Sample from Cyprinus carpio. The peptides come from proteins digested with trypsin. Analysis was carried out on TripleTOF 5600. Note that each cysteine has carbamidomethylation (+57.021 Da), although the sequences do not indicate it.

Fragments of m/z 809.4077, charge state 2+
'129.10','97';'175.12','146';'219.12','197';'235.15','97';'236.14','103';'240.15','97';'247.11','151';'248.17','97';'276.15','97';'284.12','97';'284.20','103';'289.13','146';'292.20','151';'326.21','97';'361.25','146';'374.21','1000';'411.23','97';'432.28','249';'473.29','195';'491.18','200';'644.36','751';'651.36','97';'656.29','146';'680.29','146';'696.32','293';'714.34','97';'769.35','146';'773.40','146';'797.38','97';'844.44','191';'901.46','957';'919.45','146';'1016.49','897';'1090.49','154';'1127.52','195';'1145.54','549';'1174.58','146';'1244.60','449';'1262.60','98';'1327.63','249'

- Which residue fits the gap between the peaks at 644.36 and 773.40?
  The difference is 129.04, which corresponds to glutamate (E), residue mass 129.04.

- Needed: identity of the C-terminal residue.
  Lysine, i.e. K.

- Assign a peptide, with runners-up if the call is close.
  * LIM[Oxidation]VEDGAEPDALTK, probability 99%

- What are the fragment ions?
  {"129.10": "y1-H2O", "219.12": "internal-M[Oxidation]V-CO", "247.11": "internal-M[Oxidation]V", "361.25": "y3", "374.21": "b3", "432.28": "y4", "644.36": "y6", "696.32": "y13++", "773.40": "y7", "844.44": "y8", "901.46": "y9", "1016.49": "y10", "1127.52": "y11-H2O", "1145.54": "y11", "1244.60": "y12"}

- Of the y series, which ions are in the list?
  y3, y4, y6, y7, y8, y9, y10, y11, y12 and y13.

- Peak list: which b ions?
  b3.

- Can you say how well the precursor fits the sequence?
  Using the theoretical m/z of 809.4056, one obtains an error of +2.5 ppm.